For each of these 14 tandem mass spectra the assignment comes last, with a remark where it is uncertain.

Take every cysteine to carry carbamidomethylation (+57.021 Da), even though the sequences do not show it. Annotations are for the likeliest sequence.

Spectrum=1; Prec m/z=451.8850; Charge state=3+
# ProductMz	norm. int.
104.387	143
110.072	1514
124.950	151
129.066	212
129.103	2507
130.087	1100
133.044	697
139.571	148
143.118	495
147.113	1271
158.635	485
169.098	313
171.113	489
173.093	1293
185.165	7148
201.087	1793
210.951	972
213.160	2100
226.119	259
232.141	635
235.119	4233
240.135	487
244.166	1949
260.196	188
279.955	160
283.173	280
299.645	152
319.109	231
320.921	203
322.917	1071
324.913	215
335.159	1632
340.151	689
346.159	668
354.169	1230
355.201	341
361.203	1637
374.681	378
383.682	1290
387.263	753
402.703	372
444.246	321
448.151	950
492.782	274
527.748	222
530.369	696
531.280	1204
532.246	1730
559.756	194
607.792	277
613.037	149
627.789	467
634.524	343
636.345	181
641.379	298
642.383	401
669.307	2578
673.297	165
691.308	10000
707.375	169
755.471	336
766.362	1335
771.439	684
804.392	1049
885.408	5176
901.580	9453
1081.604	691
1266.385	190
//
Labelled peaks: y1 147.113, y5 636.345, y6 707.375, y9^2+ 527.748, y11^2+ 627.789, b2 171.113, y1-H2O 129.103, y1-NH3 130.087, a2 143.118
Sequences that fit:
1) VAEAEM(+15.99)ATMEKK - 0.90
Error: +1.2 ppm
Share of listed intensity explained: 8%
Bond coverage: 6 of 11
From protein: Leucine--tRNA ligase (leuS, Q8XBN8)

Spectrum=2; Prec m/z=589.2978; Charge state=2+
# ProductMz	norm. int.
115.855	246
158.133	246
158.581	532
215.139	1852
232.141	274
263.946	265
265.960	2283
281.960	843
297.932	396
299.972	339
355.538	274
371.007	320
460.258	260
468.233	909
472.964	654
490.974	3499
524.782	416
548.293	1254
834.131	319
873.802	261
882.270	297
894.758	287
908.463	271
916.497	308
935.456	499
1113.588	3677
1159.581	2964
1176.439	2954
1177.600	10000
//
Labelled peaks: y2 232.141, y4 460.258, y8 935.456, y8^2+ 468.233, y9^2+ 524.782, a2 215.139
Sequences that fit:
1) EIAEKM(+15.99)VEGR - 0.90
Error: +0.1 ppm
Share of listed intensity explained: 11%
Bond coverage: 4 of 9
From protein: Elongation factor Ts (tsf, P0A6P3)

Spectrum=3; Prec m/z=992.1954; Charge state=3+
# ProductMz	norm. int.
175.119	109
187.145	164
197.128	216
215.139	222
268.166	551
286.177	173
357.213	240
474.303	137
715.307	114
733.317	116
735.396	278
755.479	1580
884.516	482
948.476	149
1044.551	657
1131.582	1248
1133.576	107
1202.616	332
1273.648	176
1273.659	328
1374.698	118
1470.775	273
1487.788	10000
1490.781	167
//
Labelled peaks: y12 1374.698, b14 1487.788, y13-H2O^2+ 735.396, b14-NH3 1470.775
Sequences that fit:
1) LGNMNVFMAILGIILFSGFLAAYFSHK - 0.60

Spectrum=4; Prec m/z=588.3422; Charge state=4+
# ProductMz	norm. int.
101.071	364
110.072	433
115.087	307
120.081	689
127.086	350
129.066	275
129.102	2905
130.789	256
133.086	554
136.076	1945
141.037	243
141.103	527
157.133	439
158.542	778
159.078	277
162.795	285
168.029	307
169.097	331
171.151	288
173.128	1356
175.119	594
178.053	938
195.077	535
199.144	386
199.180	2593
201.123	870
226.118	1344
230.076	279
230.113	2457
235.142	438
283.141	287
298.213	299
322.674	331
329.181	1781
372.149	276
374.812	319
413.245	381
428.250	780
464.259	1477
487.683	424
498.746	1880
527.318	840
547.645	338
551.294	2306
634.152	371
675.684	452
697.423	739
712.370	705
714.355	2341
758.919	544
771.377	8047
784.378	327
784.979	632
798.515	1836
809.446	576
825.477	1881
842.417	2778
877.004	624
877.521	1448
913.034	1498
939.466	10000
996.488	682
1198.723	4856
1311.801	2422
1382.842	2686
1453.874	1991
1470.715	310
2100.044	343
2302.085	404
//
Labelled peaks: y1 175.119, y7 798.515, y11 1198.723, y12 1311.801, y13 1382.842, y14 1453.874, b8 784.378, a2 199.180, AISG internal 329.181, DNAA internal 372.149, imm Q 101.071
Sequences that fit:
1) LLDNAAADLAAISGQKPLITKAR - 0.90
Error: +0.7 ppm
Share of listed intensity explained: 24%
Bond coverage: 7 of 22
From protein: Large ribosomal subunit protein uL5 (rplE, P62401)

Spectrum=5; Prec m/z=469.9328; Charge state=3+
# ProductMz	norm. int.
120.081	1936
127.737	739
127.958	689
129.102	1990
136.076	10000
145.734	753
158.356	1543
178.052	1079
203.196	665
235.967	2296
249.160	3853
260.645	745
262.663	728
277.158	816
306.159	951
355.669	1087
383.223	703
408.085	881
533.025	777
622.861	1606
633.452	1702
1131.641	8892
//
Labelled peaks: y10 1131.641, y11^2+ 622.861, b2 277.158, a2 249.160, imm Y 136.076
Sequences that fit:
1) YLDVSTLKELAR - 0.60

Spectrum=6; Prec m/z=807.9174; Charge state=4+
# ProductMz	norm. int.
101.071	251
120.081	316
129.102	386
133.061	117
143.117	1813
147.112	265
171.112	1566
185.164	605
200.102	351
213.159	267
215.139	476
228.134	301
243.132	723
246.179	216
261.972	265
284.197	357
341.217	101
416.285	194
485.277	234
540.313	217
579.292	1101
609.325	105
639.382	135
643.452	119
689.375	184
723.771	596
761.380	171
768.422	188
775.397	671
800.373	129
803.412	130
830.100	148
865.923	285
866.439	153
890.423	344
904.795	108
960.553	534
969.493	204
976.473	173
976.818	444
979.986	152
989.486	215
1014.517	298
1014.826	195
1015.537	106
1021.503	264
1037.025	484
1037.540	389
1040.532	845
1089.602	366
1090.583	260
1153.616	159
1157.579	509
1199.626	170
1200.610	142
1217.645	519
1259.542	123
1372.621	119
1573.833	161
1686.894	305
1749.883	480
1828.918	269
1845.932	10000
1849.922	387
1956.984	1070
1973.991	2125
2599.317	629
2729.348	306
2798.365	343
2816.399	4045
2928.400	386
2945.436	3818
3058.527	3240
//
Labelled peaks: y1 147.112, y2 246.179, y4 416.285, y6 643.452, y9 960.553, y10 1089.602, y11 1217.645, y11^2+ 609.325, y14 1573.833, y15 1686.894, y24 2729.348, y25 2816.399, y26 2945.436, y27 3058.527, b2 171.112, b3 284.197, y1-H2O 129.102, y11-H2O 1199.626, y11-NH3 1200.610, y25-H2O 2798.365, y26-NH3 2928.400, a2 143.117, precursor-H2O^4+ 803.412, imm Q 101.071
Sequences that fit:
1) AVIESENSAERDQLLENLQEGMEVKGIVK - 0.90
Error: +1.9 ppm
Share of listed intensity explained: 41%
Bond coverage: 13 of 28
From protein: Small ribosomal subunit protein bS1 (rpsA, P0AG69)

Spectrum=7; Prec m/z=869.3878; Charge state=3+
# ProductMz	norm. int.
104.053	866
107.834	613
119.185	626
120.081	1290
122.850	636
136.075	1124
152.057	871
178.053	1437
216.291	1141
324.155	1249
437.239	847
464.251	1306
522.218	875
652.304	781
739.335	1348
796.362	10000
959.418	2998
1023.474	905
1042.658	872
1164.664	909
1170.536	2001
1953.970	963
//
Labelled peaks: y6 652.304, y7 739.335, y8 796.362, y9 959.418, b9 1023.474, b10 1170.536, imm M 104.053, imm F 120.081, imm Y 136.075
Sequences that fit:
1) EVQVSHEVDFMTASSYGSGMSTTR - 0.90
Error: -0.3 ppm
Share of listed intensity explained: 63%
Bond coverage: 6 of 23
From protein: Hypoxanthine phosphoribosyltransferase (hpt, P0A9M2)

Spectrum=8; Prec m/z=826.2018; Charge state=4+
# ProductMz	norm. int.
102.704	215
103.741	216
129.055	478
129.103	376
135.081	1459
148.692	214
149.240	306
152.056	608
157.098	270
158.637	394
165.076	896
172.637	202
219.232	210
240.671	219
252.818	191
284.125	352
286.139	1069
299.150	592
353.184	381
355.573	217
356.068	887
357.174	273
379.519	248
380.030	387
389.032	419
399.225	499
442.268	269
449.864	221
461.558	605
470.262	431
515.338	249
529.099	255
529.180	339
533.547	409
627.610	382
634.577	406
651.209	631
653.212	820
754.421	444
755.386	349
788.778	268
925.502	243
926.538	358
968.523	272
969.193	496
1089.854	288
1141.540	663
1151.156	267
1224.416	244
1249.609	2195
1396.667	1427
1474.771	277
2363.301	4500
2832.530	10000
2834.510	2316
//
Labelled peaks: y5 515.338, y9 926.538, y15^2+ 754.421, y23 2363.301, y28 2832.530, y29^3+ 968.523, b2 157.098, b3 286.139, b4 399.225, b5 470.262, a2 129.103, a5 442.268, PGE internal 284.125, ADVA internal 357.174
Sequences that fit:
1) GVELAPGESVPM(+15.99)VGVVEKPKADVAPSNLAIVGR - 0.90
Error: +0.9 ppm
Share of listed intensity explained: 47%
Bond coverage: 8 of 32
From protein: UTP--glucose-1-phosphate uridylyltransferase (galU, P0AEP5)

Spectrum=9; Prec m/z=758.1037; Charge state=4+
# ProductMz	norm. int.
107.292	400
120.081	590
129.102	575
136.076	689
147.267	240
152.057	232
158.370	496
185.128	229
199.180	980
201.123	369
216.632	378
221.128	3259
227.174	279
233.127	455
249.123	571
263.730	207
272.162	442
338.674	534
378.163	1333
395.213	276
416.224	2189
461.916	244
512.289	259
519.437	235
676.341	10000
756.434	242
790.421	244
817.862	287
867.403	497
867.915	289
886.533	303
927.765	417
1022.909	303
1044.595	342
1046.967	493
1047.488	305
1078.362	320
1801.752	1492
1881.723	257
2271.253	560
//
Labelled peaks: y4 416.224, y6 676.341, y6^2+ 338.674, y7^2+ 395.213, y14^2+ 867.915, y23^3+ 927.765, b2 249.123, b3 378.163, b17-NH3^2+ 1046.967, a2 221.128, VT internal 201.123, imm F 120.081, imm Y 136.076
Sequences that fit:
1) TFEVTEDESKEKYYCLSMLPYPSGR - 0.90
Error: +0.7 ppm
Share of listed intensity explained: 66%
Bond coverage: 6 of 24
From protein: Leucine--tRNA ligase (leuS, Q8XBN8)

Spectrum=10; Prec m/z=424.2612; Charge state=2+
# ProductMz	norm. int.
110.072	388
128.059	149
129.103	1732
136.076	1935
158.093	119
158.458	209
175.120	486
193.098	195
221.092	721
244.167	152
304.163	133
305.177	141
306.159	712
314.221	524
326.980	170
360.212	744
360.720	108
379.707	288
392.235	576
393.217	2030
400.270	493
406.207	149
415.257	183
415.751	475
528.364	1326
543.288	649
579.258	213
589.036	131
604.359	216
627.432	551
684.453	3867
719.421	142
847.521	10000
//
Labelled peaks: y2 244.167, y3 400.270, y4 528.364, y5 627.432, y5^2+ 314.221, y6 684.453, b2 221.092, b5 604.359, y1-H2O 129.103, a2 193.098, precursor-H2O^2+ 415.257, precursor-NH3^2+ 415.751, precursor 847.521, imm Y 136.076
Sequences that fit:
1) YGVKRPK - 0.98
Error: +0.3 ppm
Share of listed intensity explained: 75%
Bond coverage: 5 of 6
From protein: Small ribosomal subunit protein uS12 (rpsL, P0A7S5)

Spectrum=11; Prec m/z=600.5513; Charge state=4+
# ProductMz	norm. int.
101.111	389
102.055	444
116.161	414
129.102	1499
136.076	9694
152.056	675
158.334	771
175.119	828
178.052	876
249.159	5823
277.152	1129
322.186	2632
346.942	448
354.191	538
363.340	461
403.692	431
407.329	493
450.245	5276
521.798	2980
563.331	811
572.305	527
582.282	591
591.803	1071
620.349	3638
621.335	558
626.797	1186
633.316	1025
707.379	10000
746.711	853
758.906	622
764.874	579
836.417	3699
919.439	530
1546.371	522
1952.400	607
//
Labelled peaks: y1 175.119, y2 322.186, y3 450.245, y4 563.331, y5 620.349, y6 707.379, y6^2+ 354.191, y7 836.417, b2 277.152, a2 249.159, imm E 102.055, imm Y 136.076
Sequences that fit:
1) YLEENAKKEGVNSTESGLQFR - 0.90
Error: -0.2 ppm
Share of listed intensity explained: 71%
Bond coverage: 8 of 20
From protein: FKBP-type 22 kDa peptidyl-prolyl cis-trans isomerase (fklB, P0A9L3)

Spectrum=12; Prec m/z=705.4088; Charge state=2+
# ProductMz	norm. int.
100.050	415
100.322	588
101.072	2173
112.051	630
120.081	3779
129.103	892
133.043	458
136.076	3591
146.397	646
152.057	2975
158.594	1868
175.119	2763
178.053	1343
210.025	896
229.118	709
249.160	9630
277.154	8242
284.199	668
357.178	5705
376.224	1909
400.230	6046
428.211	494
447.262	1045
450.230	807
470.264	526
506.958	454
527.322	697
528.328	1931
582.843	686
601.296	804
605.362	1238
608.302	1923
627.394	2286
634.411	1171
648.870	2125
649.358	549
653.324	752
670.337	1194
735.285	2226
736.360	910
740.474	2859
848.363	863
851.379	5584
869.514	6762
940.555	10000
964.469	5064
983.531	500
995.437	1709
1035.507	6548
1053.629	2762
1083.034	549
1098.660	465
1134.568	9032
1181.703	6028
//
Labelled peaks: y1 175.119, y3 400.230, y4 528.328, y5 627.394, y6 740.474, y7 869.514, y8 940.555, y9 1053.629, y9^2+ 527.322, y10 1181.703, y11^2+ 648.870, b2 229.118, b3 357.178, b4 470.264, b6 670.337, y10-NH3^2+ 582.843, b6-NH3 653.324, DQLA internal 428.211, imm Q 101.072
Sequences that fit:
1) LDQLAEIVKPQR - 0.99
Error: -0.5 ppm
Share of listed intensity explained: 41%
Bond coverage: 10 of 11
From protein: Ribosome-binding ATPase YchF (ychF, P0ABU3)

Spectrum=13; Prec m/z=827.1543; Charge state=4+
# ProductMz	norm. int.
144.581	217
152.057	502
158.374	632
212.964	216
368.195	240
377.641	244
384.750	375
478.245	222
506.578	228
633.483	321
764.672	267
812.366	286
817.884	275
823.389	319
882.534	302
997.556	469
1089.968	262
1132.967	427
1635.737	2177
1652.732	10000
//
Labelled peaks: y7^2+ 384.750, y9 882.534, y10 997.556, b20-NH3^2+ 1089.968
Sequences that fit:
1) QALENGDEEHGTSVHFVTDELDGGPVILQAK - 0.60

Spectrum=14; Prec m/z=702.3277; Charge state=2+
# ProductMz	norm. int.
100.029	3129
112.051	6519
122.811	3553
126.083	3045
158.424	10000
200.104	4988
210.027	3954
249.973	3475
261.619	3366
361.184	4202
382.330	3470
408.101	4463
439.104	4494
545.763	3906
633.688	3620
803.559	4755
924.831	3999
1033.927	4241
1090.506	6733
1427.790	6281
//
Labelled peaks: y8 1090.506, y8^2+ 545.763, b2 200.104
Sequences that fit:
1) AQNPWKECNTR - 0.60

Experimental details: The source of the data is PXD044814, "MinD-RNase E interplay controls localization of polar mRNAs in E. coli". organism=Escherichia coli. Digestion of the proteins employed trypsin. Instrument used: Q Exactive Plus. Multiply charged fragments may be listed at their singly charged m/z, since the data were charge-deconvoluted.